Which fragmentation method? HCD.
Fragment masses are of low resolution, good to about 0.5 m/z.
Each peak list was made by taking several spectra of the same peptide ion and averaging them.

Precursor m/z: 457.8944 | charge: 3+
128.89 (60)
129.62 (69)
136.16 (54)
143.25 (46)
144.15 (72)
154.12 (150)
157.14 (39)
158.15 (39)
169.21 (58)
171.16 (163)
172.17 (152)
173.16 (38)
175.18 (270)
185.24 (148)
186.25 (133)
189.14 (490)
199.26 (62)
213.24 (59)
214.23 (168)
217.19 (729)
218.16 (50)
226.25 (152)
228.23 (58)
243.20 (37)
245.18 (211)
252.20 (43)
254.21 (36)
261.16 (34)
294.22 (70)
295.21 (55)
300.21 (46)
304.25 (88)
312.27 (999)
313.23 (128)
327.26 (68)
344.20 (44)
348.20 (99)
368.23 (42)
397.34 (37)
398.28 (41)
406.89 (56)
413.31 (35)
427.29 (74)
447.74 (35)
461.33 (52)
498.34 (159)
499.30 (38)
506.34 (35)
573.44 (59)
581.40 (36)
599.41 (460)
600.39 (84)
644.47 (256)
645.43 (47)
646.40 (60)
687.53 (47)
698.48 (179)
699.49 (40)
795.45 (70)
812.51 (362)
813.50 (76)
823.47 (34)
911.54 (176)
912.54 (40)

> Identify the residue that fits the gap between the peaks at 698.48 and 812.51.
Observed difference: 114.03. Matching residue: asparagine (N). Residue mass: 114.04.

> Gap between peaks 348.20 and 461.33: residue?
Subtraction gives 113.13, which matches the residue mass of leucine or isoleucine (L/I) (113.08).

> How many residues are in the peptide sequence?
12 amino acid residues.

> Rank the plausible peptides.
1. SEMLVNVTADHR 99%

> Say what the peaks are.
ion	m/z
y1	175.18
a2	189.14
y3(2+)	214.23
b2	217.19
y2-H2O	294.22
y5(2+)	300.21
y2	312.27
b3	348.20
y7(2+)	406.89
y3	427.29
b4	461.33
y4	498.34
y4 13C	499.30
y5-H2O	581.40
y5	599.41
y5 13C	600.39
y6	698.48
y6 13C	699.49
y7	812.51
y7 13C	813.50
y8	911.54
y8 13C	912.54

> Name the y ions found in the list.
y1, y2, y3, y4, y5, y6, y7 and y8.

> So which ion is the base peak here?
The peak at m/z 312.27 is the ion y2, which here means the last 2 residues (HR), charge 1+.